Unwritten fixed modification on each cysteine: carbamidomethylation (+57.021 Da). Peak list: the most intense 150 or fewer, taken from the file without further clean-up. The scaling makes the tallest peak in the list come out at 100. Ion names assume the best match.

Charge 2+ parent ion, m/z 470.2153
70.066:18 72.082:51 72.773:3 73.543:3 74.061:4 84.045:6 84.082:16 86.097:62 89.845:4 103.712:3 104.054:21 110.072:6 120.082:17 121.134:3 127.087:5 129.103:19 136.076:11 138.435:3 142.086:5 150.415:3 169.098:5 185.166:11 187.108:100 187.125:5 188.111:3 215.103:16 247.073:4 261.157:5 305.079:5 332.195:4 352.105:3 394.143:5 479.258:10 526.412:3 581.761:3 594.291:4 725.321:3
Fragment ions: V immonium (72.082), K-NH3 immonium (84.082), M immonium (104.054), F immonium (120.082), y_1-H2O (129.103), a_2 (187.108), a_2 iso1 (188.111), b_2 (215.103), int MD (247.073), y_2 (261.157), y_3 (332.195), int MDF (394.143), y_4 (479.258), y_5 (594.291), y_6 (725.321)
Putative peptide: DVMDFANK
Estimated probability: 99%
Modified residues: none
Elemental formula: C40H62N10O14S
Mass error: -0.8 ppm
Bonds covered: 5 of 7
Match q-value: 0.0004
Observed mass: 938.416 Da
Order not fixed by the main ion series: D1-V2, N7-K8

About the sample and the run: Species of origin: Sordaria macrospora. Sample details: material: mycelium, biotin affinity-enriched proteins; medium: Biomalt maize medium. For digestion, trypsin was used. The instrument in this experiment was Q Exactive HF. Multiply charged fragments may be listed at their singly charged m/z, since the data were charge-deconvoluted.